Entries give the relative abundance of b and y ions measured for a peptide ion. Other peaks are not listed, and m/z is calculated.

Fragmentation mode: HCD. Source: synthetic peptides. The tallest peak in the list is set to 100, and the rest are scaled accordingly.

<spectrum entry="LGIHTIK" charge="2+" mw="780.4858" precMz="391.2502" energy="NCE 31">
<peaks>
<p mz="147.1128" intensity="81" assignment="y1"/>
<p mz="171.1128" intensity="25" assignment="b2"/>
<p mz="249.6554" intensity="17" assignment="y4++"/>
<p mz="260.1969" intensity="13" assignment="y2"/>
<p mz="261.6554" intensity="1" assignment="b5++"/>
<p mz="284.1969" intensity="4" assignment="b3"/>
<p mz="306.1974" intensity="47" assignment="y5++"/>
<p mz="334.7081" intensity="55" assignment="y6++"/>
<p mz="361.2445" intensity="28" assignment="y3"/>
<p mz="421.2558" intensity="7" assignment="b4"/>
<p mz="498.3035" intensity="57" assignment="y4"/>
<p mz="522.3035" intensity="25" assignment="b5"/>
<p mz="611.3875" intensity="22" assignment="y5"/>
<p mz="635.3875" intensity="5" assignment="b6"/>
<p mz="668.4090" intensity="100" assignment="y6"/>
</peaks>
</spectrum>

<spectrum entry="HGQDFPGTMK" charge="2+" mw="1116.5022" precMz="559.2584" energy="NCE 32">
<peaks>
<p mz="147.1128" intensity="99" assignment="y1"/>
<p mz="195.0876" intensity="70" assignment="b2"/>
<p mz="278.1533" intensity="67" assignment="y2"/>
<p mz="323.1462" intensity="25" assignment="b3"/>
<p mz="370.1616" intensity="7" assignment="b7++"/>
<p mz="379.2010" intensity="5" assignment="y3"/>
<p mz="398.1889" intensity="10" assignment="y7++"/>
<p mz="420.6854" intensity="7" assignment="b8++"/>
<p mz="436.2224" intensity="8" assignment="y4"/>
<p mz="438.1732" intensity="39" assignment="b4"/>
<p mz="462.2182" intensity="12" assignment="y8++"/>
<p mz="533.2752" intensity="59" assignment="y5"/>
<p mz="585.2416" intensity="100" assignment="b5"/>
<p mz="680.3436" intensity="33" assignment="y6"/>
<p mz="739.3158" intensity="17" assignment="b7"/>
<p mz="795.3705" intensity="17" assignment="y7"/>
<p mz="840.3635" intensity="15" assignment="b8"/>
<p mz="923.4291" intensity="18" assignment="y8"/>
<p mz="980.4506" intensity="71" assignment="y9"/>
</peaks>
</spectrum>

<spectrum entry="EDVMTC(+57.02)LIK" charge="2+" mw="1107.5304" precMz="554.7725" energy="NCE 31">
<peaks>
<p mz="147.1128" intensity="69" assignment="y1"/>
<p mz="245.0768" intensity="55" assignment="b2"/>
<p mz="260.1969" intensity="24" assignment="y2"/>
<p mz="317.6833" intensity="1" assignment="y5++"/>
<p mz="344.1452" intensity="14" assignment="b3"/>
<p mz="373.2809" intensity="8" assignment="y3"/>
<p mz="432.7377" intensity="4" assignment="y7++"/>
<p mz="475.1857" intensity="1" assignment="b4"/>
<p mz="490.2512" intensity="3" assignment="y8++"/>
<p mz="533.3116" intensity="18" assignment="y4"/>
<p mz="634.3593" intensity="100" assignment="y5"/>
<p mz="765.3997" intensity="90" assignment="y6"/>
<p mz="864.4681" intensity="30" assignment="y7"/>
<p mz="979.4951" intensity="8" assignment="y8"/>
</peaks>
</spectrum>

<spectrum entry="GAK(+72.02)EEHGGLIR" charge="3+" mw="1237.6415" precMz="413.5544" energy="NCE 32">
<peaks>
<p mz="129.0659" intensity="28" assignment="b2"/>
<p mz="175.1190" intensity="32" assignment="y1"/>
<p mz="229.6579" intensity="2" assignment="y4++"/>
<p mz="288.2030" intensity="7" assignment="y2"/>
<p mz="326.6981" intensity="24" assignment="y6++"/>
<p mz="329.1819" intensity="16" assignment="b3"/>
<p mz="362.6667" intensity="1" assignment="b6++"/>
<p mz="391.2194" intensity="11" assignment="y7++"/>
<p mz="401.2871" intensity="1" assignment="y3"/>
<p mz="455.7407" intensity="28" assignment="y8++"/>
<p mz="458.2245" intensity="1" assignment="b4"/>
<p mz="458.3085" intensity="15" assignment="y4"/>
<p mz="515.3300" intensity="42" assignment="y5"/>
<p mz="555.7988" intensity="100" assignment="y9++"/>
<p mz="652.3889" intensity="16" assignment="y6"/>
<p mz="724.3260" intensity="1" assignment="b6"/>
<p mz="781.4315" intensity="11" assignment="y7"/>
<p mz="910.4741" intensity="3" assignment="y8"/>
<p mz="951.4531" intensity="1" assignment="b9"/>
</peaks>
</spectrum>

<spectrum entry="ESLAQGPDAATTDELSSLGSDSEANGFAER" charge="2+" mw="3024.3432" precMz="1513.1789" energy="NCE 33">
<peaks>
<p mz="579.2885" intensity="33" assignment="y5"/>
<p mz="764.3686" intensity="32" assignment="y7"/>
<p mz="980.4432" intensity="38" assignment="y9"/>
<p mz="1239.5237" intensity="100" assignment="y12"/>
<p mz="1352.6077" intensity="37" assignment="y13"/>
<p mz="1526.6718" intensity="42" assignment="y15"/>
</peaks>
</spectrum>

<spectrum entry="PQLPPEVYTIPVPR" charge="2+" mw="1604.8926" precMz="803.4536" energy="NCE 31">
<peaks>
<p mz="175.1190" intensity="13" assignment="y1"/>
<p mz="226.1186" intensity="100" assignment="b2"/>
<p mz="272.1717" intensity="3" assignment="y2"/>
<p mz="339.2027" intensity="37" assignment="b3"/>
<p mz="371.2401" intensity="4" assignment="y3"/>
<p mz="423.2476" intensity="1" assignment="y7++"/>
<p mz="468.2929" intensity="16" assignment="y4"/>
<p mz="581.3770" intensity="1" assignment="y5"/>
<p mz="585.8295" intensity="6" assignment="y10++"/>
<p mz="634.3559" intensity="67" assignment="y11++"/>
<p mz="682.4246" intensity="5" assignment="y6"/>
<p mz="690.8979" intensity="1" assignment="y12++"/>
<p mz="761.4192" intensity="3" assignment="b7"/>
<p mz="845.4880" intensity="5" assignment="y7"/>
<p mz="924.4825" intensity="5" assignment="b8"/>
<p mz="944.5564" intensity="5" assignment="y8"/>
<p mz="1025.5303" intensity="1" assignment="b9"/>
<p mz="1073.5990" intensity="1" assignment="y9"/>
<p mz="1170.6517" intensity="20" assignment="y10"/>
<p mz="1235.6670" intensity="1" assignment="b11"/>
<p mz="1267.7045" intensity="58" assignment="y11"/>
<p mz="1380.7886" intensity="11" assignment="y12"/>
</peaks>
</spectrum>

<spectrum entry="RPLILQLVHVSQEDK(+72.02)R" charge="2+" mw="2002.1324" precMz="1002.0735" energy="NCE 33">
<peaks>
<p mz="175.1190" intensity="14" assignment="y1"/>
<p mz="254.1611" intensity="2" assignment="b2"/>
<p mz="375.2350" intensity="100" assignment="y2"/>
<p mz="490.2620" intensity="5" assignment="y3"/>
<p mz="535.8453" intensity="2" assignment="b9++"/>
<p mz="757.4461" intensity="3" assignment="b13++"/>
<p mz="814.9596" intensity="3" assignment="b14++"/>
<p mz="834.3952" intensity="5" assignment="y6"/>
<p mz="834.5560" intensity="2" assignment="b7"/>
<p mz="915.0176" intensity="4" assignment="b15++"/>
<p mz="924.0229" intensity="3" assignment="y15++"/>
<p mz="933.4636" intensity="3" assignment="y7"/>
<p mz="933.6244" intensity="9" assignment="b8"/>
<p mz="1070.5225" intensity="5" assignment="y8"/>
<p mz="1070.6833" intensity="4" assignment="b9"/>
<p mz="1169.5909" intensity="3" assignment="y9"/>
<p mz="1169.7517" intensity="6" assignment="b10"/>
<p mz="1282.6750" intensity="3" assignment="y10"/>
<p mz="1513.8849" intensity="4" assignment="b13"/>
<p mz="1628.9119" intensity="42" assignment="b14"/>
<p mz="1829.0280" intensity="4" assignment="b15"/>
<p mz="1847.0386" intensity="6" assignment="y15"/>
</peaks>
</spectrum>